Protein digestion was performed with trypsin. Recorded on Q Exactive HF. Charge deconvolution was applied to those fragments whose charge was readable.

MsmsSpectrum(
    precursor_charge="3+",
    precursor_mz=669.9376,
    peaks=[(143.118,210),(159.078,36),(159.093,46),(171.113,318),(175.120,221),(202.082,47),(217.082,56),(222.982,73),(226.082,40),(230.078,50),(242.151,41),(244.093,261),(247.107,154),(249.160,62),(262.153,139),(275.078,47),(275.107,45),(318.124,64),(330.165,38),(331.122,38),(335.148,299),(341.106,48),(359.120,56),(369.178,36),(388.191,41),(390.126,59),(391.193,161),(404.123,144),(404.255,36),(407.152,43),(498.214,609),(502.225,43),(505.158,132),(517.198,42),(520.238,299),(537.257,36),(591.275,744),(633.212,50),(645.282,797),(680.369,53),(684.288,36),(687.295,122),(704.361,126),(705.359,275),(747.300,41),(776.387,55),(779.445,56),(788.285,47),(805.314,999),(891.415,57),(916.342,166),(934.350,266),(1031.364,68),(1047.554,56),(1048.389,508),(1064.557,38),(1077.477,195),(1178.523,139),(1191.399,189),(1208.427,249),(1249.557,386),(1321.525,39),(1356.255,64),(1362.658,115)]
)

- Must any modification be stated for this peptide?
  Yes, it carries carbamidomethylation on C9, carbamidomethylation on C12 and carbamidomethylation on C15.

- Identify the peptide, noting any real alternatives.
  1. VAADNSELC(+57.02)NEC(+57.02)FYC(+57.02)R, probability 99%

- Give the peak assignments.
  a_2 143.118 | b_2 171.113 | y_1 175.120 | NS internal 202.082 | SE internal 217.082 | NE-H2O internal 226.082 | DN internal 230.078 | b_3 242.151 | NE internal 244.093 | y_2-NH3 318.124 | SEL internal 330.165 | NSE internal 331.122 | y_2 335.148 | C(+57.02)NE internal 404.123 | y_3 498.214 | y_4 645.282 | b_7 687.295 | y_5-NH3 788.285 | y_5 805.314 | y_6-H2O 916.342 | y_6 934.350 | y_7-NH3 1031.364 | y_7 1048.389 | y_8-NH3 1191.399 | y_8 1208.427 | y_9 1321.525

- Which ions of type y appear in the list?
  y1, y2, y3, y4, y5, y6, y7, y8 and y9.